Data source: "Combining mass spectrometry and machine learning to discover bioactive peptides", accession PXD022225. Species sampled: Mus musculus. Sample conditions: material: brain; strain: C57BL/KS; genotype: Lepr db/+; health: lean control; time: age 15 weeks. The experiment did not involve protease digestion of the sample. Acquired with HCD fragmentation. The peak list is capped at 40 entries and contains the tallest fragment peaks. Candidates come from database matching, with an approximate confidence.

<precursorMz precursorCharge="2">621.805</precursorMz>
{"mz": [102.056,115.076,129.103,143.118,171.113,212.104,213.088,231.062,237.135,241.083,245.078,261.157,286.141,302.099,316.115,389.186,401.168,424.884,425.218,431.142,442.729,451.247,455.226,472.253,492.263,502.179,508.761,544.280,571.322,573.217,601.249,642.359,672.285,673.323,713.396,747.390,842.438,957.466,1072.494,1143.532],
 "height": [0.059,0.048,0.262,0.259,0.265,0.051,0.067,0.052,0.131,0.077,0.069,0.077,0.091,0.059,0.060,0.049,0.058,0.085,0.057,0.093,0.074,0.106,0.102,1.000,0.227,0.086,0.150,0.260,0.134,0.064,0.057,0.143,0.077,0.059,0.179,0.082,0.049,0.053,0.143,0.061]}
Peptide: VADDEAAVPNNK (99%)
Chemical formula: C51H83N15O21; Explained intensity: 69%; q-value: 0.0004; Protein match: L-lactate dehydrogenase B chain (Ldhb, P16125); Residues: 12-23; Protein's organism: Mus musculus
Explained peaks: y2 261.157 | y4 472.253 | y5 571.322 | y6 642.359 | y7 713.396 | y8 842.438 | y9 957.466 | y10 1072.494 | y11 1143.532 | b2 171.113 | b3 286.141 | b4 401.168 | b6 601.249 | b7 672.285 | y1-H2O 129.103 | y4-NH3 455.226 | a2 143.118 | int(PN) 212.104 | int(DD) 231.062 | int(DE) 245.078 | int(ADD) 302.099 | int(DEA) 316.115 | int(VPNN) 425.218 | int(ADDE) 431.142 | immonium E 102.056